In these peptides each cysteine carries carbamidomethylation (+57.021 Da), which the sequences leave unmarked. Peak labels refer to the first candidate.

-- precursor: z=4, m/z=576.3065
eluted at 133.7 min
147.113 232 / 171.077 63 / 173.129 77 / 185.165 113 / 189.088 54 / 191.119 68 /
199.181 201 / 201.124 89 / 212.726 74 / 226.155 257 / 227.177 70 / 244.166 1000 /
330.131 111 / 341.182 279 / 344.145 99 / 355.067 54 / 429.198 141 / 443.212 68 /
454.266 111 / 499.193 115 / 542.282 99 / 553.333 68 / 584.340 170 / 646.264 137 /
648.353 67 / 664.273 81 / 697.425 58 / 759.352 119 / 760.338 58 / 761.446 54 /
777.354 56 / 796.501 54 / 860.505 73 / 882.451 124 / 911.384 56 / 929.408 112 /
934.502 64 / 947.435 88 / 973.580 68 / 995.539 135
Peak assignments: y1 +K (147.113), y2 +P (244.166), y5 +PKD (584.340), y6 +L (697.425), b5 (664.273), b6 +L (777.354), y2-H2O (226.155), y3-H2O (341.182), b4-H2O (499.193), b5-H2O (646.264), b6-H2O (759.352), b8-H2O (947.435), a2 (189.088), internal LS-CO (173.129), internal LS (201.124), internal DDV (330.131), internal IDD (344.145), internal DDVV (429.198), internal VIDD (443.212), internal LPKD (454.266)
Best hit: ESYHFLSTVIDDVVLPKDPK (confidence 90%)
Modifications: none
Formula: C106H164N24O33
Error: +3.3 ppm
Intensity explained: 67%
Bond coverage: 6 of 19
Precursor neutral mass: 2301.197 Da

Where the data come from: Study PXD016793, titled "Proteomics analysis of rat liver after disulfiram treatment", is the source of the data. Organism(s): Rattus norvegicus. The sample: strain: Sprague-Dawley; material: liver; treatment: disulfiram; dose: 100 mg/kg body weight; medium: standard diet; time: 12 weeks. The proteins had been digested by trypsin. The instrument was Q Exactive, and the fragmentation method was HCD.